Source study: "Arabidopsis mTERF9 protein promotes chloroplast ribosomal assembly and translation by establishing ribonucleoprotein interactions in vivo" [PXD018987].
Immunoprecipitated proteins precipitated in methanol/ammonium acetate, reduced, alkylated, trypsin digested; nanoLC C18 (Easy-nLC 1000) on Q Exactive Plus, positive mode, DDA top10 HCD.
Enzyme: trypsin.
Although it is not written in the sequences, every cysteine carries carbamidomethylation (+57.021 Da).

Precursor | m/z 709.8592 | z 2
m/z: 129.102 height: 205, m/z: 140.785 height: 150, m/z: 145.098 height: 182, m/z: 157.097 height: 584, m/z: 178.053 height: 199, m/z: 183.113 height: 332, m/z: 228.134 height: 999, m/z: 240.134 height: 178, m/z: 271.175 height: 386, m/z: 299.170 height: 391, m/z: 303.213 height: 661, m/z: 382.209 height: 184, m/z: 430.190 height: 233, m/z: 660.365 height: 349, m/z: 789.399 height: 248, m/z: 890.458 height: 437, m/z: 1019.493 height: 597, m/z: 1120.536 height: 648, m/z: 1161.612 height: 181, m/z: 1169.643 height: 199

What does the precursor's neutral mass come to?
Mass (neutral) 1417.704 Da, computed as (m/z − 1.00728) × 2.

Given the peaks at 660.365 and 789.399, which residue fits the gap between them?
The spacing of 129.034 matches glutamate (E), whose residue mass is 129.043.

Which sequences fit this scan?
1. VGAATETELEDRK (99%)

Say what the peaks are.
129.102 = a2+; 157.097 = b2+; 228.134 = b3+; 271.175 = a4+; 299.170 = b4+; 303.213 = y2+; 382.209 = b5-H2O+; 660.365 = y5+; 789.399 = y6+; 890.458 = y7+; 1019.493 = y8+; 1120.536 = y9+

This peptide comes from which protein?
Chaperonin 60 subunit alpha 1, chloroplastic (CPN60A1, P21238), residues 425 to 437 (not unique: other genes encoding it, 1).